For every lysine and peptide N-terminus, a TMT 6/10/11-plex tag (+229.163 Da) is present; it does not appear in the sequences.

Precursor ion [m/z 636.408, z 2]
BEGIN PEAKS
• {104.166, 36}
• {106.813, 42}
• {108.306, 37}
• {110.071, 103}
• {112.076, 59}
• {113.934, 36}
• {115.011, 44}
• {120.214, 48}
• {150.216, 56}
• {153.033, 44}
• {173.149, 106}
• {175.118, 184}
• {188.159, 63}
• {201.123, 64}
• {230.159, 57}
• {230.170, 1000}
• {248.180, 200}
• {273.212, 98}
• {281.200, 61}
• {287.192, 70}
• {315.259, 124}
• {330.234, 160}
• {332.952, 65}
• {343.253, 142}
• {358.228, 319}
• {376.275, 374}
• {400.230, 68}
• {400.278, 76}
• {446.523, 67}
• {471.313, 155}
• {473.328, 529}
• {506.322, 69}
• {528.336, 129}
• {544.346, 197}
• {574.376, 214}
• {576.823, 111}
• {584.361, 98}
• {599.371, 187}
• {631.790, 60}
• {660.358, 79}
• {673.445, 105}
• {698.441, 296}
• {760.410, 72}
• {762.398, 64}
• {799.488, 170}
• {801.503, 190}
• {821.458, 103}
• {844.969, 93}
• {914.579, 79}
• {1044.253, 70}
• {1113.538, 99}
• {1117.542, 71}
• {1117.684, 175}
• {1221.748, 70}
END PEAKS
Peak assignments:
230.170 → cleaved tag
330.234 → a1
358.228 → b1
376.275 → y1
471.313 → b2
473.328 → y2
528.336 → b3
574.376 → y3
599.371 → b4
673.445 → y4
698.441 → b5
799.488 → b6
801.503 → y6
914.579 → y7
Candidate: QLGAVTPK
Conf.: firm, 99%
Mods: only the fixed ones | Share of listed intensity explained: 54% | Observed mass: 1270.801 Da | Order taken from the database: none

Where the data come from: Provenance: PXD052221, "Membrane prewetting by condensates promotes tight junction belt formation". The material is from Canis lupus familiaris. The sample: strain: MDCK-II. Protein digestion was performed with trypsin. Instrument used: Orbitrap Fusion Lumos.